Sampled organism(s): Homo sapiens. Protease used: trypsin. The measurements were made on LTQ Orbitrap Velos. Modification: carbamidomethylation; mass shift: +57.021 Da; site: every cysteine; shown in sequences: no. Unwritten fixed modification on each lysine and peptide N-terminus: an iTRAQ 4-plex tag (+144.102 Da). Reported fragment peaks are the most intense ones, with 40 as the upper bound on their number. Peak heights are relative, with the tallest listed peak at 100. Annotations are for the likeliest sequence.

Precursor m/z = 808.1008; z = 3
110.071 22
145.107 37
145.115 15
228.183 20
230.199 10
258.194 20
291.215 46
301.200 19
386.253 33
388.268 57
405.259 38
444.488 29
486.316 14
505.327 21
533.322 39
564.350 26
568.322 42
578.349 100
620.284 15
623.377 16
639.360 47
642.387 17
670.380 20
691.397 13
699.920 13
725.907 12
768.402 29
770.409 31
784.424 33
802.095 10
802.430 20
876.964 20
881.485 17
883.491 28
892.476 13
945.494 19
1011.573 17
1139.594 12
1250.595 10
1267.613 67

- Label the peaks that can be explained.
  110.071 immonium H | 145.107 intact tag | 230.199 a1 | 258.194 b1 | 291.215 y1 | 386.253 b2 | 405.259 y2 | 486.316 int(NVK) | 505.327 a3 | 533.322 b3 | 568.322 y3 | 578.349 b7 2+ | 623.377 int(HNVK) | 639.360 y4 | 642.387 a4 | 670.380 b4 | 691.397 b9 2+ | 768.402 y5 | 770.409 y10 2+ | 784.424 b5 | 802.095 p-H2O 3+ | 802.430 p-NH3 3+ | 876.964 y12 2+ | 881.485 y6 | 883.491 b6 | 892.476 b12 2+ | 945.494 y13 2+ | 1250.595 y9-NH3 | 1267.613 y9

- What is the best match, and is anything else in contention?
  LQFHNVKPECLEAYNK
Reliability: 99%

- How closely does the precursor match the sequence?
  Compared with the calculated m/z (808.1020), the error amounts to -1.4 ppm.

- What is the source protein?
  Protein NipSnap homolog 2 (NIPSNAP2, O75323), residues 76 to 91.

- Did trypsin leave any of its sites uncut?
  None were missed.